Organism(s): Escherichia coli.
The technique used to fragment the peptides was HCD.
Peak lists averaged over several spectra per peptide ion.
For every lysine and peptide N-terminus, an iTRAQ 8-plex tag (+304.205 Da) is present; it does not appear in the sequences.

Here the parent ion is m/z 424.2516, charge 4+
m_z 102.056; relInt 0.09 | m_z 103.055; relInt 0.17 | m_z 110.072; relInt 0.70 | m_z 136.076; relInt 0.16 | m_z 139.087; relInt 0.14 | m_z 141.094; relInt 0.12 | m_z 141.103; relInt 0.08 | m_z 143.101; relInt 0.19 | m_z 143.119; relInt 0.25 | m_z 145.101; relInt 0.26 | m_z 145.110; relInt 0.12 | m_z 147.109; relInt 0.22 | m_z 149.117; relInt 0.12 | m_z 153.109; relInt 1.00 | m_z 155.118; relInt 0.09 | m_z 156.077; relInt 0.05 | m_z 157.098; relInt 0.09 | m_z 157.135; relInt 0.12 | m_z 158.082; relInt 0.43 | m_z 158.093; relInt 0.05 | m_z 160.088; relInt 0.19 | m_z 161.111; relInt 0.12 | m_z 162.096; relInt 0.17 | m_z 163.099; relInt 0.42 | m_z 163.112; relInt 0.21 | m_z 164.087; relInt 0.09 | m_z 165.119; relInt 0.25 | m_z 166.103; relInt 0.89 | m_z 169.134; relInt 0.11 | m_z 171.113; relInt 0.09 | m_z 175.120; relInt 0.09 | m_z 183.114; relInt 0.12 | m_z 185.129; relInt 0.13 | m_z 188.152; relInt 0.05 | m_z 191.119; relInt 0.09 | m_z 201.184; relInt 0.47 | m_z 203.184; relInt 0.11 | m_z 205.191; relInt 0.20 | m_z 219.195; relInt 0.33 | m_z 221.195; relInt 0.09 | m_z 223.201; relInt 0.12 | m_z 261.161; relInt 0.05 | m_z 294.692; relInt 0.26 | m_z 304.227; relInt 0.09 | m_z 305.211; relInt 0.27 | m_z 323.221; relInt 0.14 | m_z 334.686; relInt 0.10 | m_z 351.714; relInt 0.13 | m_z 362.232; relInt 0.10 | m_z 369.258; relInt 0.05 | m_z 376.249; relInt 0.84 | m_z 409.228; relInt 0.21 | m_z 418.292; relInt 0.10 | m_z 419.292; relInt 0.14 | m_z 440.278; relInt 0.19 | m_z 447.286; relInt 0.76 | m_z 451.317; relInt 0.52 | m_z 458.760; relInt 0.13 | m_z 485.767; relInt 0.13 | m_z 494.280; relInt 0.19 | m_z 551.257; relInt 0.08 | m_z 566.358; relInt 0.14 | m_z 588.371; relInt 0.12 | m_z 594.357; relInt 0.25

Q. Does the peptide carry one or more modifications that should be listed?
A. No, none.

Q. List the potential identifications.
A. AAFLAVDNHK, 0.99

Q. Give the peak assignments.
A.
110.072  imm. H
294.692  y2++
305.211  whole tag
351.714  y3++
376.249  b1+
409.228  y4++
419.292  a2+
447.286  b2+
451.317  y1+
458.760  y5++
485.767  y6-NH3++
494.280  y6++
566.358  a3+
588.371  y2+
594.357  b3+

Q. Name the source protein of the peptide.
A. Transcription-repair-coupling factor (mfd, P30958), residues 641 to 650.

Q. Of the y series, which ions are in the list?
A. y1, y2, y3, y4, y5 and y6.